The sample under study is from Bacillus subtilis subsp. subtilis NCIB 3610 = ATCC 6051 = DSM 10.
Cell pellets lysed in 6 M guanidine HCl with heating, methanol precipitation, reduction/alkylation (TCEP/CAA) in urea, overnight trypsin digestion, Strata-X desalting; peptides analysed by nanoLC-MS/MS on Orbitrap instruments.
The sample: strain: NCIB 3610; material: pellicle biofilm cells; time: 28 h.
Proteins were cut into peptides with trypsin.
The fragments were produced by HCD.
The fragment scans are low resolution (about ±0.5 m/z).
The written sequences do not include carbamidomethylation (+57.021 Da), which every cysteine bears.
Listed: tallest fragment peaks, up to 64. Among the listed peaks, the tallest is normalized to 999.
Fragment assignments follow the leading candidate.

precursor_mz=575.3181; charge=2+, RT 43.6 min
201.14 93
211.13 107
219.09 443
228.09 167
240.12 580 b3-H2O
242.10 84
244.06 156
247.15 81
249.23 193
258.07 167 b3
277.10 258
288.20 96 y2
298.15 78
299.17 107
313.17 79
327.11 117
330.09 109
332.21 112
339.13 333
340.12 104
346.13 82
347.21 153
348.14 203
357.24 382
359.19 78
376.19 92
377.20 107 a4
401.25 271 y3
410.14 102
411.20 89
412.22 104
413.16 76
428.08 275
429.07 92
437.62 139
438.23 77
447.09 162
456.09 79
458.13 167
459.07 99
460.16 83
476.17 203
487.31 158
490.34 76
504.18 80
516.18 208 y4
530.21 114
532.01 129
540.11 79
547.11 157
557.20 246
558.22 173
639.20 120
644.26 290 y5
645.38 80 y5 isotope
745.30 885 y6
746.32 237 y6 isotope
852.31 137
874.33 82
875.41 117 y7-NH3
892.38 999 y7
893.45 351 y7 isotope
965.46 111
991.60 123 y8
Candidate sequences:
1) ASVFTQDLLR: 0.99
Elemental formula: C51H84N14O16
Theoretical neutral mass: 1148.6190 Da
Error: +2.3 ppm
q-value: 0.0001
Observed mass: 1148.622 Da
Residues the ladder does not order: A1-S2, L9-R10